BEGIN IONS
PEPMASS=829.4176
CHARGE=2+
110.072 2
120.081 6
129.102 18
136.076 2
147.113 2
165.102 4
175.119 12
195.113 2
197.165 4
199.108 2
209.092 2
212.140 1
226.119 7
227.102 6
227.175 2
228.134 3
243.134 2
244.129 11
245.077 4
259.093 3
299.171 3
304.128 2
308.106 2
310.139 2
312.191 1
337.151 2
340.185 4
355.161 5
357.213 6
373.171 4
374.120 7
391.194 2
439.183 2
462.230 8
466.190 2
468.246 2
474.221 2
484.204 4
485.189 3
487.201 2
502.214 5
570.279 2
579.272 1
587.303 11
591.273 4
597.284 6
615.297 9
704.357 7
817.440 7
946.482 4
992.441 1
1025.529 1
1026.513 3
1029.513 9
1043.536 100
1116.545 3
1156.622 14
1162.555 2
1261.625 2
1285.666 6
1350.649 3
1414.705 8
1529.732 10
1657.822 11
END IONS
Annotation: y1 175.119 | y3 391.194 | y4 462.230 | y5 591.273 | y6 704.357 | y7 817.440 | y8 946.482 | y9 1043.536 | y10 1156.622 | y11 1285.666 | y12 1414.705 | y13 1529.732 | b2 244.129 | b3 373.171 | b4 502.214 | b5 615.297 | y9-H2O 1025.529 | y9-NH3 1026.513 | b2-H2O 226.119 | b2-NH3 227.102 | b3-H2O 355.161 | b4-H2O 484.204 | b4-NH3 485.189 | b5-H2O 597.284 | a4 474.221 | a5 587.303 | precursor 1657.822 | internal IL 227.175 | internal EL 243.134 | internal DE 245.077 | internal EE 259.093 | internal ELP 340.185 | internal DEE 374.120 | internal DEEL 487.201
Peptide: KDEELPEILEASER
ID confidence: very strong
Modifications: none
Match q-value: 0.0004
Stretches of unproven order: S12-E13

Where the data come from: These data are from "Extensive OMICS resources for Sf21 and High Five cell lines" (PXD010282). Species in the dataset: Spodoptera frugiperda and Trichoplusia ni. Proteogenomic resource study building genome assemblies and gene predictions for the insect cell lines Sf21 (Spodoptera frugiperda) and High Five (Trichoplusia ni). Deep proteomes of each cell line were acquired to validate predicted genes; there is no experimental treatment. The sample: strain: Sf21; material: cells; extract: tryptic peptides, high pH reversed-phase prefractionated; method: MaxQuant Andromeda peak list, HCD FTMS. For digestion, trypsin was used. Note that fragments of known charge are reported as if singly charged.